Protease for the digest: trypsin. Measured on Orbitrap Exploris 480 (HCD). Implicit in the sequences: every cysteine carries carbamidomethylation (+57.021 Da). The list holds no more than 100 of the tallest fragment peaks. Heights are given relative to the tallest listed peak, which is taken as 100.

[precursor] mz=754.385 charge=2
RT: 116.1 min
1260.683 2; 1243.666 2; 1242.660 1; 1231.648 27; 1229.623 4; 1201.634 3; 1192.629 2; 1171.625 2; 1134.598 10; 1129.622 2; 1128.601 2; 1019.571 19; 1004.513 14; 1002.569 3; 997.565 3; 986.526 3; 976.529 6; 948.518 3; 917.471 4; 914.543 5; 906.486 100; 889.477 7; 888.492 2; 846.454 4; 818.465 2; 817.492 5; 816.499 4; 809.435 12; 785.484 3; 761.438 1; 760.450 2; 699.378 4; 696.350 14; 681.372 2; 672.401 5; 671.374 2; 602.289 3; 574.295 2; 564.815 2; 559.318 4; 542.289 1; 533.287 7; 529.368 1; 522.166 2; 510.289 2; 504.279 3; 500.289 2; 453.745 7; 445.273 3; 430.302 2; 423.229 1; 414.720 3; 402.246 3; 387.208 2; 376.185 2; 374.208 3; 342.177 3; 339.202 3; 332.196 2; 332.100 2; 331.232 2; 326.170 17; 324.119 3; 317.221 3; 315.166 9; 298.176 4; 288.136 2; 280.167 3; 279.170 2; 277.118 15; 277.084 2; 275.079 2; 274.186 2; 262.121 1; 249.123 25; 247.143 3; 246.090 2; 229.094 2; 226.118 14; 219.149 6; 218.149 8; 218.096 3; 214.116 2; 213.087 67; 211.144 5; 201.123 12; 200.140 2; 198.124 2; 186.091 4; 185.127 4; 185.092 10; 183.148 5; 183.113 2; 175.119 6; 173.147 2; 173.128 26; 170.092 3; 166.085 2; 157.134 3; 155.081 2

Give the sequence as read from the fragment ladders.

Precursor record: m/z 754.385 | charge 2+ | neutral mass 1506.755 Da.

Reading the y ions from the C-terminus, with water plus a proton (19.018) as the start:
y1 175.119: +156.101 = R
y2 274.186: +99.067 = V
y3 402.246: +128.060 = Q
y4 533.287: +131.041 = M
y5 696.350: +163.063 = Y
y6 809.435: +113.085 = L/I
y7 906.486: +97.051 = P
y8 1019.571: +113.085 = L/I
y9 1134.598: +115.027 = D
y10 1231.648: +97.050 = P
Mass difference, last y ion to MH+: 276.11 = perhaps E + F (order unknown)

Putting the steps together: {276.11}PDLPLYMQVR. This is not a full sequence. Mass does not tell L from I, so L stands for either.

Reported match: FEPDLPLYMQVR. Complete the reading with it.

276.11 = FE (calculated 276.111)
The peptide's calculated mass is 1506.754 Da.

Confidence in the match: 99%
Fragment ions:
- y1, 175.119
- internal-LP-CO, 183.148
- internal-PD-CO, 185.092
- internal-LP, 211.144
- internal-PD, 213.087
- a2, 249.123
- y2, 274.186
- b2, 277.118
- internal-PDL, 326.170
- internal-PLY, 374.208
- y3, 402.246
- y7++, 453.745
- y8++, 510.289
- y4, 533.287
- y5, 696.350
- y6, 809.435
- y7, 906.486
- y8, 1019.571
- y9, 1134.598
- y10, 1231.648
Likely co-fragmented peptide: VFNCGIGMVVIVAK [z=2] - y2 218.149, b2 247.143, y3 317.221, y4 430.302, y5 529.368, y8 816.499, y12 1260.683